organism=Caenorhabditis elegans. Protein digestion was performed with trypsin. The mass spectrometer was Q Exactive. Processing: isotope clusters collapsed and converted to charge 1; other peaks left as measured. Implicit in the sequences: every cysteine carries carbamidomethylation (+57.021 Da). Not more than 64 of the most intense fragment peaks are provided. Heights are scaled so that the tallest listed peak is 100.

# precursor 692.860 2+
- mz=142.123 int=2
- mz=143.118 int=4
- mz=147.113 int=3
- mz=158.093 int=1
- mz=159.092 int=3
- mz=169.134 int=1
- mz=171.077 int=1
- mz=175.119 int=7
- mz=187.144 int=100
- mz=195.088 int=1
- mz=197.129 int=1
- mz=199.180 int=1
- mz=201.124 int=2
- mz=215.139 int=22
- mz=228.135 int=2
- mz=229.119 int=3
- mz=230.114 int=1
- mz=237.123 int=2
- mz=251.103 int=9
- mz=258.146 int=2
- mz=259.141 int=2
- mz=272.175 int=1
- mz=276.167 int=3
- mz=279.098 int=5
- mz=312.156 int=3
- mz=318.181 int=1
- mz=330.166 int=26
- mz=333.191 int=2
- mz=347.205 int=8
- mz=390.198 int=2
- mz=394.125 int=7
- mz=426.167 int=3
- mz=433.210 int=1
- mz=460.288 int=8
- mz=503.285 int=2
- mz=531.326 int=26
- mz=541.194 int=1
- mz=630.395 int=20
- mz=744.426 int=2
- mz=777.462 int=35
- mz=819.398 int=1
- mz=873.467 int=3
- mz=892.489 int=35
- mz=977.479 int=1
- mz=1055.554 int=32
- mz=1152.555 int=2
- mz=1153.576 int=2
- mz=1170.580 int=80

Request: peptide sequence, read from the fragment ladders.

The precursor at m/z 692.860 with charge 2+ has a neutral mass of 1383.705 Da.

We read the y series from the C-terminus, starting from water plus a proton (19.018):
y1 175.119: +156.101 = R
y2 276.167: +101.048 = T
y3 347.205: +71.038 = A
y4 460.288: +113.083 = L/I
y5 531.326: +71.038 = A
y6 630.395: +99.069 = V
y7 777.462: +147.067 = F
y8 892.489: +115.027 = D
y9 1055.554: +163.065 = Y
y10 1170.580: +115.026 = D
Gap from the last y ion to MH+: 214.13 = possibly L/I + T (order not shown)

Reading the b ions from the N-terminus, with a proton (1.007) as the start:
b2 215.139: +214.132 = possibly L/I + T (order not shown)
b3 330.166: +115.027 = D

Combined: <gap 214.132>DYDFVALATR. These steps give only the mass of each gap. I and L are not distinguished.

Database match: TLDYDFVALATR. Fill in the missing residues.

TL accounts for the 214.132 gap (calc. 214.132).
Calculated mass 1383.703 Da; observed 1383.705 Da.

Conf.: very strong, 99%
Assigned peaks:
187.144 → a2
1170.580 → y10
892.489 → y8
777.462 → y7
1055.554 → y9
330.166 → b3
531.326 → y5
215.139 → b2
630.395 → y6
251.103 → int(DY-28)
347.205 → y3
460.288 → y4
394.125 → int(DYD)
175.119 → y1
279.098 → int(DY)
276.167 → y2
426.167 → int(YDF)
312.156 → b3-18
229.119 → int(LD)
201.124 → int(LD-28)
259.141 → y2-17
197.129 → b2-18
541.194 → int(DYDF)
158.093 → y1-17
318.181 → int(FVA)
433.210 → int(DFVA)